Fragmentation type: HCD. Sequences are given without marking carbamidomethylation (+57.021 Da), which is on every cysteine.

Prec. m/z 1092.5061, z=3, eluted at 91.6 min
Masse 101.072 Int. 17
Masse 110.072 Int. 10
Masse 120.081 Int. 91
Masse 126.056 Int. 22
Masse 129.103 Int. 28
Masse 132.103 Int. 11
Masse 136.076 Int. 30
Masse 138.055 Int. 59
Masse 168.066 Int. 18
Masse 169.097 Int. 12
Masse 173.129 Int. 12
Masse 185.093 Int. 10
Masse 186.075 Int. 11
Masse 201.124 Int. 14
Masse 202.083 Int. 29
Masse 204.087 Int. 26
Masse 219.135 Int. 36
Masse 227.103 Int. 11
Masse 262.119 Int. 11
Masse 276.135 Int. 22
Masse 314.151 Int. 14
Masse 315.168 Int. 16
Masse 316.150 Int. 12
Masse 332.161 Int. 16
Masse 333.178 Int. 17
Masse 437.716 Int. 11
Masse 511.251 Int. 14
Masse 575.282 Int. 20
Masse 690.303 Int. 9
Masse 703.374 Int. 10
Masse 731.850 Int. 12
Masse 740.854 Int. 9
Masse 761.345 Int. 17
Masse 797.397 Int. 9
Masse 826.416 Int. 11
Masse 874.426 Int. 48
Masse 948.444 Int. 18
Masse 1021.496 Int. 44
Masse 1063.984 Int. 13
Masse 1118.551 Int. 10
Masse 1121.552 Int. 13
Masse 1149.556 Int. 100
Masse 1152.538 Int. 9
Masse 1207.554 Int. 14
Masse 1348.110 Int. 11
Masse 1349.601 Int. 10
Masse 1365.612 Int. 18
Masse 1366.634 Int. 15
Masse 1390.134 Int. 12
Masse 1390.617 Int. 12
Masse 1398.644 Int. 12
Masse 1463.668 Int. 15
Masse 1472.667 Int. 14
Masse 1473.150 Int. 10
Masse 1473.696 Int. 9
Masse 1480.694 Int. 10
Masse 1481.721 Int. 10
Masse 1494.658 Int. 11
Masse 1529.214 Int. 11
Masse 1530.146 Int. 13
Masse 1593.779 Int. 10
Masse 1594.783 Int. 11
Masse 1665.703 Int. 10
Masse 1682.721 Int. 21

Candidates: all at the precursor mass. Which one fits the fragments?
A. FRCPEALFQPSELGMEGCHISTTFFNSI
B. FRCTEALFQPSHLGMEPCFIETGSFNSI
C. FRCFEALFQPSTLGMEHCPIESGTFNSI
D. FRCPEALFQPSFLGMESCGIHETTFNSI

D, that is, FRCPEALFQPSFLGMESCGIHETTFNSI. Per candidate, the matched b and y ions number 15 for A, 5 for B, 6 for C and 23 for D.

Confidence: almost certain, 99%
Marked peaks: 101.072 = Imm-Q, 110.072 = Imm-H, 120.081 = Imm-F, 132.103 = y1, 185.093 = int. PS, 201.124 = y2-H2O, 202.083 = int. NS, 219.135 = y2, 227.103 = int. PE, 262.119 = int. FN, 276.135 = int. FQ, 314.151 = int. PSF-H2O, 315.168 = y3-H2O, 316.150 = y3-NH3, 332.161 = int. PSF, 333.178 = y3, 437.716 = b7++, 511.251 = b8++, 575.282 = b9++, 690.303 = b5, 731.850 = b12-H2O++, 740.854 = b12++, 761.345 = b6, 797.397 = b13++, 874.426 = b7, 948.444 = y8, 1021.496 = b8, 1063.984 = y19++, 1118.551 = y10, 1121.552 = a9, 1149.556 = b9, 1348.110 = b23++, 1365.612 = y12, 1390.134 = b24-NH3++, 1398.644 = b24++, 1463.668 = b12-NH3, 1480.694 = b12, 1494.658 = y13, 1593.779 = b13, 1594.783 = b13 M+1, 1665.703 = y15-NH3, 1682.721 = y15